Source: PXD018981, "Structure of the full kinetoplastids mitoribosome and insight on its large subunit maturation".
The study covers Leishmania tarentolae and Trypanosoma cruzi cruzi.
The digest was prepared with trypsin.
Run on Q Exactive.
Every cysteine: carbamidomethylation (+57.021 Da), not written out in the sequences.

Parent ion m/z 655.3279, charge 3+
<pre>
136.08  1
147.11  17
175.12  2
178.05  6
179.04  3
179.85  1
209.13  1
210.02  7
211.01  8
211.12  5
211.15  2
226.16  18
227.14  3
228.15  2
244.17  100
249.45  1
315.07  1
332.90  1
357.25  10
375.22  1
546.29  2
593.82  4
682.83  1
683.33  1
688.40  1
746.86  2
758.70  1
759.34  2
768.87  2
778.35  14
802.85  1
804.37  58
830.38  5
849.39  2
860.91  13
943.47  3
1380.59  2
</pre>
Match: ARFSSGGDAMREVQDIPK, high, 90%
Modifications: none; Elemental formula: C82H134N26O28S; Calculated mass: 1962.9582 Da; Precursor mass error: +1.9 ppm; Explained intensity: 82%; Organism: Leishmania tarentolae; Order not shown by the fragments: A1-R2, F3-D8, M10-V13
Fragment matches: 147.11 y1, 244.17 y2, 357.25 y3, 593.82 y10 2+, 228.15 b2, 778.35 b8, 849.39 b9, 682.83 b13 2+, 746.86 b14 2+, 804.37 b15 2+, 860.91 b16 2+, 226.16 y2-H2O, 227.14 y2-NH3, 211.12 b2-NH3, 211.15 internal-IP, 683.33 b13 2+ M+1